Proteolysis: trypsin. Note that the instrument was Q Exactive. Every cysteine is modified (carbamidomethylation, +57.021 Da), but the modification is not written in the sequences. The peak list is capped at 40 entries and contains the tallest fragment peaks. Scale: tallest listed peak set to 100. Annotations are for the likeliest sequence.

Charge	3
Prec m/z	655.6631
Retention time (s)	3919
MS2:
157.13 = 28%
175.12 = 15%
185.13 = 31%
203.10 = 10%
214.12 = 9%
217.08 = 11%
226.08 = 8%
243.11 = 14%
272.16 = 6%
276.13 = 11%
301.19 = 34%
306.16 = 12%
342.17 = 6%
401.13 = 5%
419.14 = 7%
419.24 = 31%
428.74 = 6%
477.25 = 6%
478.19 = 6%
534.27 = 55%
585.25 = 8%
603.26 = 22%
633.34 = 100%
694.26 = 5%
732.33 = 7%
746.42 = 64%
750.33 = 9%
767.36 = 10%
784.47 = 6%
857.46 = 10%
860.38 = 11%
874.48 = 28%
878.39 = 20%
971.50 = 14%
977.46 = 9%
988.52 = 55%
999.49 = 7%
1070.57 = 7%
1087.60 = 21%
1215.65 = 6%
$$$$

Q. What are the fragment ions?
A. 157.13 a2; 175.12 y1; 185.13 b2; 214.12 int(VN); 217.08 int(SE); 243.11 int(NQ); 272.16 b3; 276.13 int(FQ); 306.16 y2; 342.17 int(QVN); 419.14 int(SESD); 419.24 y3; 428.74 y7-18(2+); 478.19 int(SDFQ); 534.27 y4; 585.25 b6-18; 603.26 b6; 633.34 y5; 732.33 b7-18; 746.42 y6; 750.33 b7; 857.46 y7-17; 860.38 b8-18; 874.48 y7; 878.39 b8; 971.50 y8-17; 977.46 b9; 988.52 y8; 1070.57 y9-17; 1087.60 y9; 1215.65 y10

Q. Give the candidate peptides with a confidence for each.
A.
* IASESDFQVNQLVDIMR: 99%